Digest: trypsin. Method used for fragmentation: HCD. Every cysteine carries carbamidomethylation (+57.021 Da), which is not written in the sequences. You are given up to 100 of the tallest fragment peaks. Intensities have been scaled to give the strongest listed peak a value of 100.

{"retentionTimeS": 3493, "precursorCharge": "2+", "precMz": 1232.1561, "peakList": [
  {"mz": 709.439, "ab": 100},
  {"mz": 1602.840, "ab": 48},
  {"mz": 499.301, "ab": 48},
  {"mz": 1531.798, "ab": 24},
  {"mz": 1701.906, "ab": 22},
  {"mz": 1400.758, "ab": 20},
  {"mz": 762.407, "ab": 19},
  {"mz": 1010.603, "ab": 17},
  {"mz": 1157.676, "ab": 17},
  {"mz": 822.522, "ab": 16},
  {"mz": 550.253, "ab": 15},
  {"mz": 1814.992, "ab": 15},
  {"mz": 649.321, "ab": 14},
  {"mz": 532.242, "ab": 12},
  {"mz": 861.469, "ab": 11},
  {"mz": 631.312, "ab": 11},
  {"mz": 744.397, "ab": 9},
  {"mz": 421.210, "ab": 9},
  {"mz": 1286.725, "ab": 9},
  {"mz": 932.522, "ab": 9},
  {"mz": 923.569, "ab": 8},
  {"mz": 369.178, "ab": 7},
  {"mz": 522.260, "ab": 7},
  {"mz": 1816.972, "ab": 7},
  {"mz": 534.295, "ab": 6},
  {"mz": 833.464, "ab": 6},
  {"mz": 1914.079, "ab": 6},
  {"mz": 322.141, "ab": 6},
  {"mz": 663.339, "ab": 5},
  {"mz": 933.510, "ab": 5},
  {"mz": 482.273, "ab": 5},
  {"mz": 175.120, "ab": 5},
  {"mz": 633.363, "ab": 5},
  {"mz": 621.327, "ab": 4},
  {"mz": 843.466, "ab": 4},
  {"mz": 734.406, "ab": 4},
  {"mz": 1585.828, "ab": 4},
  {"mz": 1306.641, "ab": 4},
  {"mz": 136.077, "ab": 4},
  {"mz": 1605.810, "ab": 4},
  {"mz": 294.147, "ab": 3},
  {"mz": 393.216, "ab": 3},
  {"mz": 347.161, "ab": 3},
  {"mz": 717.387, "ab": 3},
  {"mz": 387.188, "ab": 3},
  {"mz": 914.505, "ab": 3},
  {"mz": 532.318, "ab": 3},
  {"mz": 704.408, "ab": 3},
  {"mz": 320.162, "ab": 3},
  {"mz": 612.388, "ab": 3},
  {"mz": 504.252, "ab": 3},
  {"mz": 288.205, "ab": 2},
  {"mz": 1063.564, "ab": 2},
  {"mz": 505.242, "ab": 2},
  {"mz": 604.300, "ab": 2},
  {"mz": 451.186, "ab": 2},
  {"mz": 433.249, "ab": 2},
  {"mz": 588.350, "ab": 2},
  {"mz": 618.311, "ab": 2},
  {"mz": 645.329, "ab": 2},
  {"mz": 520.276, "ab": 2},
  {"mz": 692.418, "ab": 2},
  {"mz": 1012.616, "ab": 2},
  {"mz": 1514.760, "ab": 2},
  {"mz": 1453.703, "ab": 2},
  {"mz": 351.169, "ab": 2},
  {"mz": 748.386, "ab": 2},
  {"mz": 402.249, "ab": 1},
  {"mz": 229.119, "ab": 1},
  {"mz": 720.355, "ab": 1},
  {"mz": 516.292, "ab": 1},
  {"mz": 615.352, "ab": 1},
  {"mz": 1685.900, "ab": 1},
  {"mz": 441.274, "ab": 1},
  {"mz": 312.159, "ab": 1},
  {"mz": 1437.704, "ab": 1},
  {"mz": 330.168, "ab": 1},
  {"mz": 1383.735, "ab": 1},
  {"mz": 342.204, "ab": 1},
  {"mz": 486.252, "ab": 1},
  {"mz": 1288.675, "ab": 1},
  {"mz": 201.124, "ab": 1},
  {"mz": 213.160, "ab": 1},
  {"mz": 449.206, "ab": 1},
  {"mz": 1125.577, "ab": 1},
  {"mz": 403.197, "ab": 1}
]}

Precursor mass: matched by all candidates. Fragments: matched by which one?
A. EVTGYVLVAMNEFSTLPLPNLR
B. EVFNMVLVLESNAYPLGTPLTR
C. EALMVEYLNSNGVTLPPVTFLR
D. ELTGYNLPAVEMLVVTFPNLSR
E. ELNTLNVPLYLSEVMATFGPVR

A fits best. Matches among the b and y ions: 28 for A, 3 for B, 2 for C, 2 for D and 2 for E.

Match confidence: firm
Annotated peaks: 136.077 Y immonium | 175.120 y1 | 201.124 a2 | 213.160 internal VL | 229.119 b2 | 288.205 y2 | 312.159 b3-H2O | 320.162 internal GYV | 322.141 internal TGY | 330.168 b3 | 369.178 b4-H2O | 387.188 b4 | 402.249 y3 | 421.210 internal VTGY | 433.249 internal GYVL | 482.273 y4-NH3 | 499.301 y4 | 522.260 a5 | 532.242 b5-H2O | 550.253 b5 | 612.388 y5 | 621.327 a6 | 631.312 b6-H2O | 649.321 b6 | 692.418 y6-NH3 | 709.439 y6 | 744.397 b7-H2O | 762.407 b7 | 822.522 y7 | 843.466 b8-H2O | 861.469 b8 | 914.505 b9-H2O | 923.569 y8 | 932.522 b9 | 1010.603 y9 | 1063.564 b10 | 1157.676 y10 | 1286.725 y11 | 1306.641 b12 | 1383.735 y12-NH3 | 1400.758 y12 | 1453.703 b13 | 1514.760 y13-NH3 | 1531.798 y13 | 1585.828 y14-NH3 | 1602.840 y14 | 1701.906 y15 | 1814.992 y16 | 1914.079 y17